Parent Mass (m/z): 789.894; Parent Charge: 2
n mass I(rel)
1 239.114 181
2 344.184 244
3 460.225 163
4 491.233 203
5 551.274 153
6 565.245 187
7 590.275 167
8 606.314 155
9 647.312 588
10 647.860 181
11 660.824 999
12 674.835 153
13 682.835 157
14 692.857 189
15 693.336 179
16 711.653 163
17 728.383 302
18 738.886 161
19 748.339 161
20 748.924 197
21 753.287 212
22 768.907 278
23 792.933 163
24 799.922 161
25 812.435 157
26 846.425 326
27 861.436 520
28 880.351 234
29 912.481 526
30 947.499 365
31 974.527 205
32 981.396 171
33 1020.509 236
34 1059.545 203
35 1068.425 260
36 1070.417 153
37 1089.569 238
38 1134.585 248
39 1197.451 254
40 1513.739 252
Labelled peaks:
y6	647.312
y8	861.436
y10	1089.569
y9	974.527
Putative peptide: M(ox)TQIDLTLSENAAR
Match confidence: 60%
Could also be: M(ox)TQLDLTLSENAAR, 30%
Precursor neutral mass: 1577.773 Da

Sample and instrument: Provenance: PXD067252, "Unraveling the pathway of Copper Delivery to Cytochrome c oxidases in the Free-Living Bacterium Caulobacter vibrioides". The biological source of the sample is Caulobacter vibrioides NA1000. The sample: strain: NA1000; material: whole cells. Protease: trypsin. Acquisition was done on timsTOF Pro.